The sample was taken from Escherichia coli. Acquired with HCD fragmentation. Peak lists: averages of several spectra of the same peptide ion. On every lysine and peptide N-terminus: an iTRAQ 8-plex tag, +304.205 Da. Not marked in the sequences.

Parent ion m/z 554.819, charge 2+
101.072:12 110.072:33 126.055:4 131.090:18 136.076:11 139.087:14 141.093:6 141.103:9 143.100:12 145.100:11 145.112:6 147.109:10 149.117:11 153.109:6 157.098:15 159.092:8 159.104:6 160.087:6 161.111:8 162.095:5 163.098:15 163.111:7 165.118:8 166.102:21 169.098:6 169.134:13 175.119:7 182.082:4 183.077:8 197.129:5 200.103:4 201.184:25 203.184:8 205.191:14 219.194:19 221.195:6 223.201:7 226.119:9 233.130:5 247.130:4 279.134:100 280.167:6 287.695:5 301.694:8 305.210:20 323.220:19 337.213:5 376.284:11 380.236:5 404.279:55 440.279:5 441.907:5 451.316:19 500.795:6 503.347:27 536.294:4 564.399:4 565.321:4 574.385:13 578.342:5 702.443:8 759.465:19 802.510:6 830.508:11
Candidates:
* VVAQGAPY, probability 99%
Chemical formula: C44[13C]7H81N12[15N]O14
Calculated mass: 1107.6231 Da
Cleavages seen: 7 of 7
Protein: Oligopeptidase A (prlC, P27298)
Organism: Escherichia coli
Order not shown by the fragments: none
Ions assigned: {"101.072": "imm. Q", "136.076": "imm. Y", "182.082": "y1", "226.119": "int. GAP", "279.134": "y2", "305.210": "tag ion", "376.284": "a1", "404.279": "b1", "503.347": "b2", "574.385": "b3", "702.443": "b4", "759.465": "b5", "802.510": "a6", "830.508": "b6"}